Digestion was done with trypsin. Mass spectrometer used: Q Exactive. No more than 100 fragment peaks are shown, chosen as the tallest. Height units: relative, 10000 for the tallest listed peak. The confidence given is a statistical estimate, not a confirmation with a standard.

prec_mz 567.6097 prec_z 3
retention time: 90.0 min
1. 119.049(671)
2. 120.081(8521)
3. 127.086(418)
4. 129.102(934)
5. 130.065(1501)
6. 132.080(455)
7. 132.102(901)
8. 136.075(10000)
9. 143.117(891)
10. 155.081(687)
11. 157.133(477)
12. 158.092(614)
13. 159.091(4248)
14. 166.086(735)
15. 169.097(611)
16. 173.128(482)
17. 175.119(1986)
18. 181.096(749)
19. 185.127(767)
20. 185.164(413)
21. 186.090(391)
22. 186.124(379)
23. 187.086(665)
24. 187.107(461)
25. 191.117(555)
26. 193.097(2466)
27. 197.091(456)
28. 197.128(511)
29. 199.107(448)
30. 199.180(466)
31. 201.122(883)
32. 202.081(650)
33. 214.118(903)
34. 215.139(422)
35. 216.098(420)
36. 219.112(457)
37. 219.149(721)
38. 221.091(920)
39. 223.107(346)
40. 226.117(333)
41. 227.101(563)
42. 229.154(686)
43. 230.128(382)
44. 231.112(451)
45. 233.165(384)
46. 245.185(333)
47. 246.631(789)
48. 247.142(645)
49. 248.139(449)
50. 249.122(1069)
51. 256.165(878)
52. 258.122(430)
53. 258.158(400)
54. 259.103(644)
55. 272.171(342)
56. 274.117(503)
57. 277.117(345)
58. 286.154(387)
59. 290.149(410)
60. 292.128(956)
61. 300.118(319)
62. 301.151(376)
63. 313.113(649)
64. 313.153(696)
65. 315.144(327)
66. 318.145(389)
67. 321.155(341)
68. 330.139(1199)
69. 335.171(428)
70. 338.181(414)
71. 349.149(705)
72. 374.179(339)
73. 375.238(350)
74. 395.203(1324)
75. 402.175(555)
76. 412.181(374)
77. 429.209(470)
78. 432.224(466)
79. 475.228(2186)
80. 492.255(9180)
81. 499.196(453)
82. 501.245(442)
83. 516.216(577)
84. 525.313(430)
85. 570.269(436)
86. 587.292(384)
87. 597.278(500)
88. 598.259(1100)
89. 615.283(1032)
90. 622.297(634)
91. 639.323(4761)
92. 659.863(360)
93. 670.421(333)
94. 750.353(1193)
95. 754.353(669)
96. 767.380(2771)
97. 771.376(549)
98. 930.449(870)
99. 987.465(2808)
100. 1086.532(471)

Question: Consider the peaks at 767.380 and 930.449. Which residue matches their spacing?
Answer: The residue matching the gap of 163.069 is tyrosine (Y), residue mass 163.063.

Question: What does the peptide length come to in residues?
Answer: Number of residues: 15.

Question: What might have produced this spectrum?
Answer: VNSGAWVGYQFPGYR (0.99)

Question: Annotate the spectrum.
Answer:
120.081  immonium F
127.086  int PG-28
136.075  immonium Y
155.081  int PG
158.092  y1-17
159.091  immonium W
175.119  y1
186.124  a2
193.097  int GY-28
197.091  b2-17
202.081  int NS
214.118  b2
216.098  int SGA
221.091  int GY
230.128  int AW-28
246.631  y4^2+
258.122  int AW
258.158  int WV-28
259.103  int NSG
286.154  int WV
292.128  int YQ
301.151  b3
315.144  int GAW
318.145  int PGY
321.155  y2-17
330.139  int NSGA
338.181  y2
349.149  int GYQ
395.203  y3
402.175  int SGAW
412.181  b5-17
429.209  b5
475.228  y4-17
492.255  y4
587.292  a6
597.278  b6-18
598.259  b6-17
615.283  b6
622.297  y5-17
639.323  y5
750.353  y6-17
754.353  b8-17
767.380  y6
771.376  b8
930.449  y7
987.465  y8
1086.532  y9

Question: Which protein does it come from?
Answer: Beta-crystallin A2 (cryba2b, Q45FX9), residues 145 to 159; the same sequence is also encoded elsewhere (other genes: 1).

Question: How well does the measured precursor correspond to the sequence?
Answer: With a calculated m/z of 567.6108, the error comes to -2.0 ppm.